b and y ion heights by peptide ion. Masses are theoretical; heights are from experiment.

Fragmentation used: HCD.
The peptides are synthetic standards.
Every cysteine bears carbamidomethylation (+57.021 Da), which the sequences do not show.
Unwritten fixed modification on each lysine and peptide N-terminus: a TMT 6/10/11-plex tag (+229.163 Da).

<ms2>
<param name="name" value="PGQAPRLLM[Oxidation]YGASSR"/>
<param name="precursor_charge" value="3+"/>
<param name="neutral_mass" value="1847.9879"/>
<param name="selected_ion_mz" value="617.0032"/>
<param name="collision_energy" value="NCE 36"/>
<mz>175.119 262.151 320.656 349.183 384.244 418.751 420.220 475.293 477.242 512.303 531.835 583.340 605.352 633.835 640.305 669.353 686.884 715.395 733.383 750.913 761.893 787.340 794.429 837.945 900.424 1013.508</mz>
<rel>86 14 2 9 11 55 9 9 52 55 18 100 25 7 64 5 7 20 2 23 7 16 27 20 7 9</rel>
<assignment>"y1" "y2" "y6 2+" "y3" "b2" "b6 2+" "y4" "b7 2+" "y5" "b3" "b8 2+" "b4" "b9 2+" "y11 2+" "y6" "y12 2+" "b10 2+" "b11 2+" "y13 2+" "b12 2+" "y14 2+" "y7" "b13 2+" "b14 2+" "y8" "y9"</assignment>
</ms2>

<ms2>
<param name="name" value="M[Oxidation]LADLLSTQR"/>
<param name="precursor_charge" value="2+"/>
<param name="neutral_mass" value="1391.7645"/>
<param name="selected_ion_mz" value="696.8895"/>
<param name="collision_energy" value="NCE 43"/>
<mz>175.119 303.178 377.206 404.225 490.290 491.257 561.327 604.341 676.354 717.425 789.438 832.452 903.489 1016.573</mz>
<rel>67 14 12 13 3 13 3 11 20 100 13 14 29 23</rel>
<assignment>"y1" "y2" "b1" "y3" "b2" "y4" "b3" "y5" "b4" "y6" "b5" "y7" "y8" "y9"</assignment>
</ms2>

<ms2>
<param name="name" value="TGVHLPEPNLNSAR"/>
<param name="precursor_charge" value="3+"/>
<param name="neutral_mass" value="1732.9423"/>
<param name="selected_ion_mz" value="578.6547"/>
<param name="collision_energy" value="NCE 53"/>
<mz>175.119 246.156 312.687 331.218 333.188 388.239 447.231 487.308 560.315 624.367 674.358 771.411 997.506</mz>
<rel>17 3 3 19 4 100 5 75 4 7 4 8 1</rel>
<assignment>"y1" "y2" "b4 2+" "b1" "y3" "b2" "y4" "b3" "y5" "b4" "y6" "y7" "y9"</assignment>
</ms2>

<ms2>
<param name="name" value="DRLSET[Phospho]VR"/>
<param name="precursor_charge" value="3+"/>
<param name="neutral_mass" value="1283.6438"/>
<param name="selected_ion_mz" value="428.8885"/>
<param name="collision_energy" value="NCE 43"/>
<mz>175.119 251.153 274.187 307.695 345.197 351.211 415.732 501.298 830.457</mz>
<rel>100 29 29 4 33 14 18 4 3</rel>
<assignment>"y1" "b2 2+" "y2" "b3 2+" "b1" "b4 2+" "b5 2+" "b2" "b5"</assignment>
</ms2>

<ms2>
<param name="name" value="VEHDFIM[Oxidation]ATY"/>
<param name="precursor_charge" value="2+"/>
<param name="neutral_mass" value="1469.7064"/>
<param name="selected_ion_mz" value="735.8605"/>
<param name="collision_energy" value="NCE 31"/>
<mz>182.081 283.129 329.239 354.166 429.221 458.281 485.763 501.201 559.281 594.800 645.323 710.367 857.435 970.520 1117.555 1188.592</mz>
<rel>8 11 4 1 99 10 51 3 100 21 3 51 54 42 7 2</rel>
<assignment>"y1" "y2" "b1" "y3" "b5 2+" "b2" "b6 2+" "y4" "b7 2+" "b8 2+" "b9 2+" "b4" "b5" "b6" "b7" "b8"</assignment>
</ms2>

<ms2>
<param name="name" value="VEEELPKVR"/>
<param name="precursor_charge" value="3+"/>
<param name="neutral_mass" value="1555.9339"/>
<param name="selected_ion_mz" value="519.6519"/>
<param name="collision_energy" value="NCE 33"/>
<mz>175.119 329.239 364.753 421.295 458.281 485.816 550.337 587.324 614.859 642.384 691.918 716.366</mz>
<rel>62 12 25 100 25 25 12 38 12 25 25 62</rel>
<assignment>"y1" "b1" "y4 2+" "y5 2+" "b2" "y6 2+" "y7 2+" "b3" "y8 2+" "b7 2+" "b8 2+" "b4"</assignment>
</ms2>

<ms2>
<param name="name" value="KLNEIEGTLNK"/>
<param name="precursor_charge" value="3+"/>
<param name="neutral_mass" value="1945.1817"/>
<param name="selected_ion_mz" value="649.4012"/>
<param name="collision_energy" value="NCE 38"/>
<mz>294.218 350.760 376.276 407.781 472.302 490.319 528.845 587.428 593.366 603.403 621.877 672.400 704.450 728.942 761.472 814.555 890.514 943.598 1003.599 1056.682 1185.724</mz>
<rel>9 6 37 17 100 40 38 9 40 22 22 23 10 6 41 3 32 12 9 3 5</rel>
<assignment>"b1 2+" "b2 2+" "y1" "b3 2+" "b4 2+" "y2" "b5 2+" "b1" "b6 2+" "y3" "b7 2+" "b8 2+" "y4" "b9 2+" "y5" "b3" "y6" "b4" "y7" "b5" "b6"</assignment>
</ms2>

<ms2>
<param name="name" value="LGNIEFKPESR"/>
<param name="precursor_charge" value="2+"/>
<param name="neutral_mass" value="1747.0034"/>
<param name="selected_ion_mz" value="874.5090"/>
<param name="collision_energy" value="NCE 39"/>
<mz>175.119 262.151 343.254 400.276 488.246 496.790 514.319 617.853 627.403 630.889 703.385 743.937 756.445 787.453 845.504 903.514 992.573 1121.615 1234.699 1260.772 1348.742 1405.764 1486.867</mz>
<rel>31 100 55 26 61 4 72 4 24 32 7 13 48 12 19 19 42 24 13 15 10 51 10</rel>
<assignment>"y1" "y2" "b1" "b2" "y4" "y6 2+" "b3" "y8 2+" "b4" "b7 2+" "y10 2+" "b9 2+" "b5" "b10 2+" "y5" "b6" "y6" "y7" "y8" "b7" "y9" "y10" "b9"</assignment>
</ms2>

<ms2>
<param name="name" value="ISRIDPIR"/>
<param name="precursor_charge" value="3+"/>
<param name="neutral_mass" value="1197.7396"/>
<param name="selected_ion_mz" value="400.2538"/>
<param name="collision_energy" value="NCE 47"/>
<mz>175.119 193.132 288.203 293.697 343.254 350.239 385.256 407.753 428.754 430.286 500.283 586.387 613.367</mz>
<rel>100 4 12 36 30 3 89 25 1 17 2 3 2</rel>
<assignment>"y1" "y3 2+" "y2" "b3 2+" "b1" "b4 2+" "y3" "b5 2+" "y7 2+" "b2" "y4" "b3" "y5"</assignment>
</ms2>

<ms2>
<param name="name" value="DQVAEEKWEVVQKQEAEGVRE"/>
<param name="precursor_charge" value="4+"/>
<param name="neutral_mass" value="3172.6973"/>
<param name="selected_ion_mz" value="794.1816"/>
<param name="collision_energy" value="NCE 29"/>
<mz>345.197 460.251 629.856 787.417 801.441 838.798</mz>
<rel>50 50 50 50 100 50</rel>
<assignment>"b1" "y4" "b7 2+" "b9 2+" "y16 3+" "b15 3+"</assignment>
</ms2>

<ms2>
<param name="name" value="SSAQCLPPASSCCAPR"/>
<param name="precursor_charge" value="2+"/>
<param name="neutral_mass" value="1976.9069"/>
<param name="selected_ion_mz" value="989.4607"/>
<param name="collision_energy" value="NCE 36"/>
<mz>175.119 272.172 317.202 343.209 404.234 475.271 503.239 551.742 603.330 663.270 750.302 763.361 837.334 876.445 908.371 973.497 1005.424 1102.477 1141.587 1215.561 1228.619 1375.592 1503.650 1574.687 1661.719 1803.802</mz>
<rel>2 5 7 2 8 11 2 3 19 2 4 50 6 43 2 2 16 100 2 12 2 13 6 4 5 1</rel>
<assignment>"y1" "y2" "b1" "y3" "b2" "b3" "y4" "y10 2+" "b4" "y5" "y6" "b5" "y7" "b6" "y8" "b7" "y9" "y10" "b9" "y11" "b10" "y12" "y13" "y14" "y15" "b15"</assignment>
</ms2>

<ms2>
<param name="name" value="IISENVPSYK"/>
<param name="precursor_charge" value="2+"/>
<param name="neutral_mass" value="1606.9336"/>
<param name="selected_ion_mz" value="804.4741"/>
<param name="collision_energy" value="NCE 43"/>
<mz>343.254 376.276 456.338 539.339 543.370 626.371 672.413 723.424 786.456 822.492 885.524 936.535 1065.578 1152.610 1265.694</mz>
<rel>90 36 40 20 21 12 35 100 68 8 17 4 1 4 3</rel>
<assignment>"b1" "y1" "b2" "y2" "b3" "y3" "b4" "y4" "b5" "y5" "b6" "y6" "y7" "y8" "y9"</assignment>
</ms2>

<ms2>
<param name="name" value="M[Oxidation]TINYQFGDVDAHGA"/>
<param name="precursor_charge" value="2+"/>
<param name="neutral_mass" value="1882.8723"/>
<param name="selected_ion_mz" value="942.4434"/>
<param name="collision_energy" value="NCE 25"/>
<mz>284.135 355.172 377.206 470.199 478.253 569.268 591.337 684.295 705.380 741.316 868.444 869.409 888.385 897.920 996.502 1016.443 1143.571 1179.506 1293.549 1315.619 1406.634 1414.687 1529.714 1600.751</mz>
<rel>100 53 9 28 7 28 19 6 12 18 18 97 16 68 32 4 14 4 7 20 4 10 20 30</rel>
<assignment>"y3" "y4" "b1" "y5" "b2" "y6" "b3" "y7" "b4" "y8" "b5" "b13 2+" "y9" "b14 2+" "b6" "y10" "b7" "y11" "y12" "b9" "y13" "b10" "b11" "b12"</assignment>
</ms2>